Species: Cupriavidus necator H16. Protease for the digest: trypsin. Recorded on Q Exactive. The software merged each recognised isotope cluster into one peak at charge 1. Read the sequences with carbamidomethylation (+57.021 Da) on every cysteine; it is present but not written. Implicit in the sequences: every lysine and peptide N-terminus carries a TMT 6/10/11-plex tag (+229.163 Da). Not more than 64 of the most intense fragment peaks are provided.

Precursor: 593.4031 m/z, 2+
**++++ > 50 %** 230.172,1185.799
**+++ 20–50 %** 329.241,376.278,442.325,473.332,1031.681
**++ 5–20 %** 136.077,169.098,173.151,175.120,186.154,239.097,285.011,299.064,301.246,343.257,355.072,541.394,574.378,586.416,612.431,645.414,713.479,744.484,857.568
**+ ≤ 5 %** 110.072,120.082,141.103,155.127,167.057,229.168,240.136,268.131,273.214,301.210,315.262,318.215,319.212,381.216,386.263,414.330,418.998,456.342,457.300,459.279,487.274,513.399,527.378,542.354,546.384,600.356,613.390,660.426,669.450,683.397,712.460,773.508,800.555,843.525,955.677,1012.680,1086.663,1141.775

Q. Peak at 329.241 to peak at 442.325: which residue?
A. The gap amounts to 113.084; the matching residue is leucine or isoleucine (L/I) at residue mass 113.084.

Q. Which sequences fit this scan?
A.
- VLVATPK: confident, 99%

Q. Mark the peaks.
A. 376.278 [y1]; 473.332 [y2]; 574.378 [y3]; 645.414 [y4]; 744.484 [y5]; 857.568 [y6]; 329.241 [b1]; 442.325 [b2]; 541.394 [b3]; 612.431 [b4]; 713.479 [b5]; 301.246 [a1]; 414.330 [a2]; 513.399 [a3]; 1185.799 [precursor]; 230.172 [intact tag]